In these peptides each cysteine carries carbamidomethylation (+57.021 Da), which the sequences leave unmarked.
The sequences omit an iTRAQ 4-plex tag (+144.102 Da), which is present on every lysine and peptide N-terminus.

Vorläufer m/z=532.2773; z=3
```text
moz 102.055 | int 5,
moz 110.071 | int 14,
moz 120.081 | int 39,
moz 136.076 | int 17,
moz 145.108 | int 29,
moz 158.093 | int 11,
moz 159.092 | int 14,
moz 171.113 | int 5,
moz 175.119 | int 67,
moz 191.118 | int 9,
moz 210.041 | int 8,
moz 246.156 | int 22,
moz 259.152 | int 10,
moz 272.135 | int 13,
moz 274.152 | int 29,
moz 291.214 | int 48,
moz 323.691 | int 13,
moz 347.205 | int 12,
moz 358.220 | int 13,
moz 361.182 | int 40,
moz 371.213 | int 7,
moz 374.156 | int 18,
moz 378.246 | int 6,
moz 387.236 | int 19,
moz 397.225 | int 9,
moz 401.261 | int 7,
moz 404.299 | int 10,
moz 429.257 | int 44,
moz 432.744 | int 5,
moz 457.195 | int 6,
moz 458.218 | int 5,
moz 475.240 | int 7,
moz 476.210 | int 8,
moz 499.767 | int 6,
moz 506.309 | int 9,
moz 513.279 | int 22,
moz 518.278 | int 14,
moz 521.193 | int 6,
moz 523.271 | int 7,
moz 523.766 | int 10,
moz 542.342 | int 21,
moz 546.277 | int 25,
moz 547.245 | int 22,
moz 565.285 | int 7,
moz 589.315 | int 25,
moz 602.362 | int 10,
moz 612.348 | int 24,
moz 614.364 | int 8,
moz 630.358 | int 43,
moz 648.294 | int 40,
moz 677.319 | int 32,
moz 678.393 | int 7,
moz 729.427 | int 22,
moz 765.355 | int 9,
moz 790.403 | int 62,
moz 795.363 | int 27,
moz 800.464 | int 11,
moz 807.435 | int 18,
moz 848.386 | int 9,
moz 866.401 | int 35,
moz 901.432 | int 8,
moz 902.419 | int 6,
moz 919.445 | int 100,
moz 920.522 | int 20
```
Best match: TTPSVVAFTADGER
Match confidence: very high
Formula: C66[13C]3H111N18[15N]O24
Calculated mass: 1593.8120 Da
Error: -1.2 ppm
Share of listed intensity explained: 41%
Bonds covered: 10 of 13
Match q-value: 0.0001
Source protein: Stress-70 protein, mitochondrial (Hspa9, P38647)
Species: Mus musculus
Neutral mass: 1593.810 Da
Residues the ladder does not order: P3-V5, G12-E13
Fragment assignments:
```text
moz 102.055 | int 5 | label immonium E,
moz 110.071 | int 14 | label ?,
moz 120.081 | int 39 | label immonium F,
moz 136.076 | int 17 | label ?,
moz 145.108 | int 29 | label tag ion,
moz 158.093 | int 11 | label y1-NH3,
moz 159.092 | int 14 | label ?,
moz 171.113 | int 5 | label ?,
moz 175.119 | int 67 | label y1,
moz 191.118 | int 9 | label ?,
moz 210.041 | int 8 | label ?,
moz 246.156 | int 22 | label b1,
moz 259.152 | int 10 | label ?,
moz 272.135 | int 13 | label ?,
moz 274.152 | int 29 | label ?,
moz 291.214 | int 48 | label ?,
moz 323.691 | int 13 | label ?,
moz 347.205 | int 12 | label b2,
moz 358.220 | int 13 | label ?,
moz 361.182 | int 40 | label y3,
moz 371.213 | int 7 | label ?,
moz 374.156 | int 18 | label ?,
moz 378.246 | int 6 | label ?,
moz 387.236 | int 19 | label ?,
moz 397.225 | int 9 | label ?,
moz 401.261 | int 7 | label ?,
moz 404.299 | int 10 | label ?,
moz 429.257 | int 44 | label ?,
moz 432.744 | int 5 | label ?,
moz 457.195 | int 6 | label ?,
moz 458.218 | int 5 | label ?,
moz 475.240 | int 7 | label ?,
moz 476.210 | int 8 | label y4,
moz 499.767 | int 6 | label ?,
moz 506.309 | int 9 | label ?,
moz 513.279 | int 22 | label b4-H2O,
moz 518.278 | int 14 | label ?,
moz 521.193 | int 6 | label ?,
moz 523.271 | int 7 | label ?,
moz 523.766 | int 10 | label y10-H2O^2,
moz 542.342 | int 21 | label ?,
moz 546.277 | int 25 | label ?,
moz 547.245 | int 22 | label y5,
moz 565.285 | int 7 | label ?,
moz 589.315 | int 25 | label ?,
moz 602.362 | int 10 | label a5,
moz 612.348 | int 24 | label b5-H2O,
moz 614.364 | int 8 | label ?,
moz 630.358 | int 43 | label b5,
moz 648.294 | int 40 | label y6,
moz 677.319 | int 32 | label ?,
moz 678.393 | int 7 | label ?,
moz 729.427 | int 22 | label b6,
moz 765.355 | int 9 | label ?,
moz 790.403 | int 62 | label ?,
moz 795.363 | int 27 | label y7,
moz 800.464 | int 11 | label b7,
moz 807.435 | int 18 | label ?,
moz 848.386 | int 9 | label y8-H2O,
moz 866.401 | int 35 | label y8,
moz 901.432 | int 8 | label ?,
moz 902.419 | int 6 | label ?,
moz 919.445 | int 100 | label ?,
moz 920.522 | int 20 | label ?
```

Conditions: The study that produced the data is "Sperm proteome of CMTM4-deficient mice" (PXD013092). Species: Mus musculus. Recorded for this sample: material: sperm; itraq mix: Cmtm4 knockout and wild type. The enzyme used for digestion was trypsin. Acquired on Q Exactive.